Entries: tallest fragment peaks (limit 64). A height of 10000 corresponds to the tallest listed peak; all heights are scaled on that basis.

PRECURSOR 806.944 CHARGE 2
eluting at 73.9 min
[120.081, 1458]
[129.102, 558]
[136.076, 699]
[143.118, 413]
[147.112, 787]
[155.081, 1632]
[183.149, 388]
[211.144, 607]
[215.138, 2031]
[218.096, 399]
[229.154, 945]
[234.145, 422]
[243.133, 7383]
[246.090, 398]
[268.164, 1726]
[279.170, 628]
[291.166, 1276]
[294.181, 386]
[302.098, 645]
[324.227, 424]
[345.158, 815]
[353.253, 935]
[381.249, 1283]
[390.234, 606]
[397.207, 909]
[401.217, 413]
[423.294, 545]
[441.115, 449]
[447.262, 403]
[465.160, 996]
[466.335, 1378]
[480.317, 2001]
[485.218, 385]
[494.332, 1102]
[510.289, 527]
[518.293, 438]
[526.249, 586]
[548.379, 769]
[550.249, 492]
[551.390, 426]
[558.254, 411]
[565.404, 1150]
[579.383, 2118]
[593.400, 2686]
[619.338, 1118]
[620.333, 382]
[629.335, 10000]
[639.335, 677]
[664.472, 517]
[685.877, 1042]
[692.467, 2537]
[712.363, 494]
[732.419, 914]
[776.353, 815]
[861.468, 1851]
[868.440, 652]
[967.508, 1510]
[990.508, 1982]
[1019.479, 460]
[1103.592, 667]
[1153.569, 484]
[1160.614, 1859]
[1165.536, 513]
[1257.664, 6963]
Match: LEIPGLEELTQVGSK, probability 99%
Modifications: none
Chemical formula: C71H121N17O25
Calculated mass: 1611.8720 Da
Share of listed intensity explained: 60%
Bonds covered: 13 of 14
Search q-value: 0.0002
Stretches of unproven order: L1-E2
Peak annotations:
  129.10 y1-H2O
  147.11 y1
  155.08 internal PG
  183.15 internal IP-CO
  211.14 internal IP
  215.14 a2
  234.15 y2
  243.13 b2
  268.16 internal IPG
  291.17 y3
  381.25 internal IPGL
  390.23 y4
  397.21 internal EIPG
  510.29 b5
  518.29 y5
  526.25 internal PGLEE
  619.34 y6
  620.33 y12-H2O++
  629.34 y12++
  639.34 internal PGLEEL
  685.88 y13++
  732.42 y7
  861.47 y8
  990.51 y9
  1103.59 y10
  1160.61 y11
  1257.66 y12

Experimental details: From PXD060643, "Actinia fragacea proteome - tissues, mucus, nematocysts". Species sampled: Actinia fragacea. Experimental condition: extract: SDT buffer protein extract, trypsin digest. Digestion protease: trypsin. Mass spectrometer used: Q Exactive HF.